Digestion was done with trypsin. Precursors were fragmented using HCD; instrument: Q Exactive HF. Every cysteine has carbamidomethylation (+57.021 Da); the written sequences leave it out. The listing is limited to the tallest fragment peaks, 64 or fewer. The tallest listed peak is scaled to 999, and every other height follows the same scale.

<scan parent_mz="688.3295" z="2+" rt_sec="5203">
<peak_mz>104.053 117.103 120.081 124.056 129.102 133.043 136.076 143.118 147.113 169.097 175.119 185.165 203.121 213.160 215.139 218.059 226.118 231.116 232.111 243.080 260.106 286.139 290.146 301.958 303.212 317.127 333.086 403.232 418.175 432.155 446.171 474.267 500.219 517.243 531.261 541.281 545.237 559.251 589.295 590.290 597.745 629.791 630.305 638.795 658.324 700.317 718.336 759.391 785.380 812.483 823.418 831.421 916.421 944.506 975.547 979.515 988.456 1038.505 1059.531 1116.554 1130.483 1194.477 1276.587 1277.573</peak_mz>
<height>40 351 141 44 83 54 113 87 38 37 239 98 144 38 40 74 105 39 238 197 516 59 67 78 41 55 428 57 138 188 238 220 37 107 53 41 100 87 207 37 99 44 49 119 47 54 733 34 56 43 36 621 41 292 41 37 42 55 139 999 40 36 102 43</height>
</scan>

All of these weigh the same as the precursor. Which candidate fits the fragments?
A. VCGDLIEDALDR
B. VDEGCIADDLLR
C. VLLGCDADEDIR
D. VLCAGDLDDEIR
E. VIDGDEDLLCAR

Selected: A, VCGDLIEDALDR. The number of matched b and y ions is 17 for A, 3 for B, 7 for C, 4 for D and 5 for E.

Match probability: 99%
Explained peaks: y1 175.119, y2 290.146, y3 403.232, y4 474.267, y5 589.295, y6 718.336, y7 831.421, y8 944.506, y9 1059.531, y10 1116.554, y11 1276.587, y11(2+) 638.795, b2 260.106, b3 317.127, b4 432.155, b5 545.237, b6 658.324, y11-18(2+) 629.791, a2 232.111, a5 517.243, CG internal 218.059, GDL internal 286.139, CGD internal 333.086, CGDL internal 446.171, immonium C(cam) 133.043